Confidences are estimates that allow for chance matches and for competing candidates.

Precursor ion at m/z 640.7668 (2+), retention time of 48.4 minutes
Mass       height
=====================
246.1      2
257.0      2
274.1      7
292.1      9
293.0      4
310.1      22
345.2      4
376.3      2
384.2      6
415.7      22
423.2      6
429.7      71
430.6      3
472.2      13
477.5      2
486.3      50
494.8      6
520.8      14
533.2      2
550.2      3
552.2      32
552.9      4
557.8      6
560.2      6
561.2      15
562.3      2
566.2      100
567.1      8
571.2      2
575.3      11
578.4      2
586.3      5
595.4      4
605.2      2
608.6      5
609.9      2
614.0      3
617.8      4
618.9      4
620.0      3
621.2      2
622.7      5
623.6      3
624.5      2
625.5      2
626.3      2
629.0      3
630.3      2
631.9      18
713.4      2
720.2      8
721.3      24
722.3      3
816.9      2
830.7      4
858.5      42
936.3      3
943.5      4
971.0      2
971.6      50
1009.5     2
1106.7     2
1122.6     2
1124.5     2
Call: [+229.1629]-DSEC[+57.0215]HLC[+57.0215]M
Chance of being right: 0.99
Other contenders: none in contention
Elemental formula: C47[13C]4H82N13[15N]O18S3 | Theoretical neutral mass: 1279.5198 Da | Precursor mass error: -0.6 ppm | Bond coverage: 6 of 7 | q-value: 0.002 | Protein match: Pulmonary surfactant-associated protein B (SFTPB, P07988) | Residues: 296-303 | Organism: Homo sapiens
Fragment assignments: y2-H2O = 292.1, y2 = 310.1, b1 = 345.2, y3 = 423.2, b5++ = 429.7, b6++ = 486.3, a3 = 533.2, y4 = 560.2, b3 = 561.2, b3 isotope = 562.3, b7++ = 566.2, precursor-H2O++ = 631.9, y5 = 720.2, b4 = 721.3, b4 isotope = 722.3, b5 = 858.5, y7 = 936.3, a6 = 943.5

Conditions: Organism(s): Homo sapiens. Experimental condition: material: bronchoalveolar lavage fluid supernatant; mixed groups: active TB pretreatment and end of treatment in one TMT set; extract: albumin and IgG depleted, C18 StageTip fractionated peptides; fraction: fraction 1. Digested with trypsin. The instrument in this experiment was Orbitrap Fusion Lumos; ions were fragmented by CID. Low-resolution MS/MS; allow 0.5 m/z on fragment masses.